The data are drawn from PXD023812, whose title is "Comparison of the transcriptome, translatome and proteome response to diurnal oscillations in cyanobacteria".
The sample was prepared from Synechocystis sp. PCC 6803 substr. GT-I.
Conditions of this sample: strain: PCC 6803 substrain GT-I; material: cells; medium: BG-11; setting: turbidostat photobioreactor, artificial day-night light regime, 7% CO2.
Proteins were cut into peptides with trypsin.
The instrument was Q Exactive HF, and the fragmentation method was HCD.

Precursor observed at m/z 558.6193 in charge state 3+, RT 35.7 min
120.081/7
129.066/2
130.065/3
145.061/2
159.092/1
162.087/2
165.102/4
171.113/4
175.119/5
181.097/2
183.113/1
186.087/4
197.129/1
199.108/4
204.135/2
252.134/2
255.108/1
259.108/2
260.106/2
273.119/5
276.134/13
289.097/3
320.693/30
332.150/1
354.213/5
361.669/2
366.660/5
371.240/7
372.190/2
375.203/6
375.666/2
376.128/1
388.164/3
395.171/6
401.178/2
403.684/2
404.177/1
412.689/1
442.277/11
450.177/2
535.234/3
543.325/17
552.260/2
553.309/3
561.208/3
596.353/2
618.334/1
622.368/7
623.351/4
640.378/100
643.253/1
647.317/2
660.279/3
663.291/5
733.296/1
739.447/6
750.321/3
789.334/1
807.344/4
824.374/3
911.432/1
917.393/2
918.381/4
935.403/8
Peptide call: FQVC[+57.0215]QSGQVPTAPVR [very high]
Molecular formula: C72H116N22O22S
Monoisotopic mass: 1672.8355 Da
Cleavages seen: 12 of 14
Protein match: Sll1380 protein (sll1380, P74162)
Location: 194-208
Protein's organism: Synechocystis sp.
Precursor neutral mass: 1672.836 Da
Ion assignments: 640.38 y_6, 320.69 y_6^2, 543.33 y_5, 276.13 b_2, 442.28 y_4, 935.40 b_8, 120.08 immonium F, 371.24 y_3, 622.37 y_6-H2O, 375.20 b_3, 739.45 y_7, 663.29 b_5, 175.12 y_1, 354.21 y_3-NH3, 273.12 int QSG, 186.09 int GQ, 807.34 b_7, 918.38 b_8-NH3, 623.35 y_6-NH3, 171.11 int PT-CO, 199.11 int PT, 750.32 b_6, 388.16 int QVC[+57.0215], 535.23 b_4, 289.10 int C[+57.0215]Q, 181.10 int PT-H2O, 260.11 int VC[+57.0215], 917.39 b_8-H2O, 401.18 int QSGQ, 259.11 b_2-NH3, 145.06 int SG, 372.19 int SGQV, 376.13 int C[+57.0215]QS, 197.13 int VP, 255.11 int QSG-H2O, 733.30 b_6-NH3, 789.33 b_7-H2O